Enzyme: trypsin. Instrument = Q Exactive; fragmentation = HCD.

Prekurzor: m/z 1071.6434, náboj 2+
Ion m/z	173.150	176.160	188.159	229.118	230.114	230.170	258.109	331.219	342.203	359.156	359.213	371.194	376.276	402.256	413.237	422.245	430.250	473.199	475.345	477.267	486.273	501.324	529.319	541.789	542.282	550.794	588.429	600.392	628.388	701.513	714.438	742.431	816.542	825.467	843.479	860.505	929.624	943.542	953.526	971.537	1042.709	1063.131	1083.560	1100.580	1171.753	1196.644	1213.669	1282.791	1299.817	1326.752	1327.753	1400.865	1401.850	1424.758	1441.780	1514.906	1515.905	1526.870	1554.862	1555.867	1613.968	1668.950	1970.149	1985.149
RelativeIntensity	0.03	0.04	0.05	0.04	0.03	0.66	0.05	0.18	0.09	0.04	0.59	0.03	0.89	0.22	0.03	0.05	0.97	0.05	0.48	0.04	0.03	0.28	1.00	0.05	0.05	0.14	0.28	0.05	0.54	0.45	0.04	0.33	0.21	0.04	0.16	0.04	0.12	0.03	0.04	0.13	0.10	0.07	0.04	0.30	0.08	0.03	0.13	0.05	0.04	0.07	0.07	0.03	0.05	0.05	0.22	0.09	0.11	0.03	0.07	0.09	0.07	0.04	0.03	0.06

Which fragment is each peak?
376.276 y1 +K[TMT6plex], 475.345 y2 +V, 588.429 y3 +L, 701.513 y4 +L, 816.542 y5 +D, 929.624 y6 +L, 1042.709 y7 +L, 1171.753 y8 +E, 1299.817 y9 +Q, 1400.865 y10 +T, 1514.906 y11 +N, 1613.968 y12 +V, 359.213 b1 +[TMT6plex]-E, 430.250 b2 +A, 529.319 b3 +V, 628.388 b4 +V, 742.431 b5 +N, 843.479 b6 +T, 971.537 b7 +Q, 1100.580 b8 +E, 1213.669 b9 +L, 1326.752 b10 +L, 1441.780 b11 +D, 1554.862 b12 +L, 1282.791 y9-NH3, 825.467 b6-H2O, 953.526 b7-H2O, 1083.560 b8-NH3, 1196.644 b9-NH3, 1424.758 b11-NH3, 331.219 a1, 402.256 a2, 501.324 a3, 600.392 a4, 714.438 a5, 943.542 a7, 1526.870 a12, 1063.131 parent-NH3^2, 229.118 int(LD), 230.114 int(TQ), 258.109 int(QE), 342.203 int(LLD), 359.156 int(TQE), 371.194 int(QEL), 473.199 int(NTQE), 230.170 intact tag, 1327.753 b10 13C, 1515.905 y11 13C, 1555.867 b12 13C

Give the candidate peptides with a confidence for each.
[TMT6plex]-EAVVNTQELLDLLVK[TMT6plex] (0.99)